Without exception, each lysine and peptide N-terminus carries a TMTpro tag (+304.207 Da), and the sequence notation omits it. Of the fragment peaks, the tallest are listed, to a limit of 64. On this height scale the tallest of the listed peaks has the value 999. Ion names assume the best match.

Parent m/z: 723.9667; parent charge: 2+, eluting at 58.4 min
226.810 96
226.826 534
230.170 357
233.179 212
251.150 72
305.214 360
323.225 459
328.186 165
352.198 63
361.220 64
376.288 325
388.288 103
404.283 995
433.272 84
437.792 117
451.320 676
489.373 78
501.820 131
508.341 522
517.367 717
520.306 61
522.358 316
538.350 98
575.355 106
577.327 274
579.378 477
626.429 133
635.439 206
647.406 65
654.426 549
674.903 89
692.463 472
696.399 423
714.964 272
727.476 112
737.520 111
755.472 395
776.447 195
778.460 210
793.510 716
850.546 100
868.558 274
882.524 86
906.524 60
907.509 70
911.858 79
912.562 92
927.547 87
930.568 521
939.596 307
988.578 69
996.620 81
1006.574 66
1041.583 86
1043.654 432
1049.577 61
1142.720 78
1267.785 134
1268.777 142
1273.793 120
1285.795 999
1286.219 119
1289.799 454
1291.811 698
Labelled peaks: 451.320 y1 | 508.341 y2 | 579.378 y3 | 692.463 y4 | 793.510 y5 | 930.568 y6 | 1043.654 y7 | 404.283 b1 | 517.367 b2 | 654.426 b3 | 755.472 b4 | 868.558 b5 | 939.596 b6 | 996.620 b7 | 912.562 y6-H2O | 850.546 b5-H2O | 376.288 a1 | 489.373 a2 | 626.429 a3 | 727.476 a4 | 714.964 prec-H2O++ | 251.150 int(LH) | 352.198 int(LHT) | 305.214 whole tag
Proposed peptide: VLHTLAGK (99%)
PTMs: only the fixed ones | Molecular formula: C54[13C]14H117N13[15N]4O16 | Precursor error: -1.9 ppm | Cleavages seen: 7 of 7

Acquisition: Enzymatic digestion was performed using trypsin. Instrument used: Orbitrap Fusion Lumos.